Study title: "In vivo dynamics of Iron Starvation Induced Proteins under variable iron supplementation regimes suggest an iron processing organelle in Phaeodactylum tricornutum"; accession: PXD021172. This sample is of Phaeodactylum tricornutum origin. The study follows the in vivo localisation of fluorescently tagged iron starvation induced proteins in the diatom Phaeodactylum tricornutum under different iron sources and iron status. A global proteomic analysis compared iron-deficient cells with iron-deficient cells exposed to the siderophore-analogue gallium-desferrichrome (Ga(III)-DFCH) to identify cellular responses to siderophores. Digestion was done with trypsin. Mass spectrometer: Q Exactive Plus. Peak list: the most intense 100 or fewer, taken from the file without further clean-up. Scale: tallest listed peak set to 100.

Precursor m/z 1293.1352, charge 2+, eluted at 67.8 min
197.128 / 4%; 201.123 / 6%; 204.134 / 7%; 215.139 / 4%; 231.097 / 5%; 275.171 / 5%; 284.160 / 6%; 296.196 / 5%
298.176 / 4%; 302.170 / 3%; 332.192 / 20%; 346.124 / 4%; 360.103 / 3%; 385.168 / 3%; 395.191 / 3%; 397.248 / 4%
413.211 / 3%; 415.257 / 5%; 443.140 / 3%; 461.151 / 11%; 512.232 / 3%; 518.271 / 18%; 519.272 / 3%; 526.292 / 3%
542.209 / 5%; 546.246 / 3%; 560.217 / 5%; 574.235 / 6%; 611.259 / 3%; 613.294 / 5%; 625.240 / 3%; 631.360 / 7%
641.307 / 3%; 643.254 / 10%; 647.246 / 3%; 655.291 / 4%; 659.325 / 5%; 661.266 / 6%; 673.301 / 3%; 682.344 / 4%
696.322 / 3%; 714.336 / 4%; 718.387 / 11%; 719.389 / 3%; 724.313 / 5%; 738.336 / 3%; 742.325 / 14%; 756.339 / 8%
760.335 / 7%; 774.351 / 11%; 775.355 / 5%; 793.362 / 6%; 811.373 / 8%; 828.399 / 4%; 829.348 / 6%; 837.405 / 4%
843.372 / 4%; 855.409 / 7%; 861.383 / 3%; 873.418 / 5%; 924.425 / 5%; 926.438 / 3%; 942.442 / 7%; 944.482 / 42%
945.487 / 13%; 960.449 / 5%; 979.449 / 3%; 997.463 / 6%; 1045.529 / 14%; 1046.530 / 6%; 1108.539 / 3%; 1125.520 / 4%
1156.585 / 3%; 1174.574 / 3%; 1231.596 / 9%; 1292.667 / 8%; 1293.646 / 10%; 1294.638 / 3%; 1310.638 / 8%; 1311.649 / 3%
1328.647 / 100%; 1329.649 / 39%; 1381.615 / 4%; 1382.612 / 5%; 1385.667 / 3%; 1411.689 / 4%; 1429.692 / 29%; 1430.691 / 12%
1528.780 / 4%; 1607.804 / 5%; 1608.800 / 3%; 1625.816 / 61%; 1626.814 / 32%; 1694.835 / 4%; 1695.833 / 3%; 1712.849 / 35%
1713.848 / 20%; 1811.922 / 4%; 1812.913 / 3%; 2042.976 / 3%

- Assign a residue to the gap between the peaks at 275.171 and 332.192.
  Taking the difference yields 57.021, in agreement with glycine (G), residue mass 57.021.

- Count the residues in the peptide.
  25 residues in total.

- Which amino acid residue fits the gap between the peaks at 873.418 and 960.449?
  The spacing comes out at 87.031. That corresponds to serine (S), residue mass 87.032.

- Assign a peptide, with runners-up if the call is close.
  LSLTEDDVSPVTPGETPESLWGAGK, 99%

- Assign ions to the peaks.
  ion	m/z
internal PV	197.13
b2	201.12
y2	204.13
internal LT	215.14
internal TE	231.10
y3	275.17
internal VSP	284.16
b3-H2O	296.20
internal PVT	298.18
internal SLT	302.17
y4	332.19
internal TED	346.12
internal EDD	360.10
internal TPGE	385.17
b4-H2O	397.25
b4	415.26
internal TEDD	461.15
y5	518.27
y5 isotope	519.27
b5-H2O	526.29
internal PESLW	613.29
y6	631.36
b6-H2O	641.31
b6	659.33
y7	718.39
y7 isotope	719.39
b7-H2O	756.34
b7	774.35
b7 isotope	775.36
b8-H2O	855.41
b8	873.42
b9-H2O	942.44
y9	944.48
y9 isotope	945.49
b9	960.45
y10	1045.53
y10 isotope	1046.53
y11	1174.57
y12	1231.60
y13-H2O	1310.64
y13-H2O isotope	1311.65
y13	1328.65
y13 isotope	1329.65
b14	1411.69
y14	1429.69
y14 isotope	1430.69
y16-H2O	1607.80
y16-H2O isotope	1608.80
y16	1625.82
y16 isotope	1626.81
y17-H2O	1694.84
y17-H2O isotope	1695.83
y17	1712.85
y17 isotope	1713.85
y18	1811.92
y18 isotope	1812.91

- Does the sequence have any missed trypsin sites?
  Zero.

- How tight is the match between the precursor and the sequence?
  The m/z calculates to 1293.1345, so the error is +0.5 ppm.

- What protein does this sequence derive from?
  CSD domain-containing protein (PHATRDRAFT_47905, B7G5B5), residues 225 to 249.

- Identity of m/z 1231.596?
  The m/z 1231.596 peak is y12, meaning the last 12 residues (GETPESLWGAGK), charge 1+.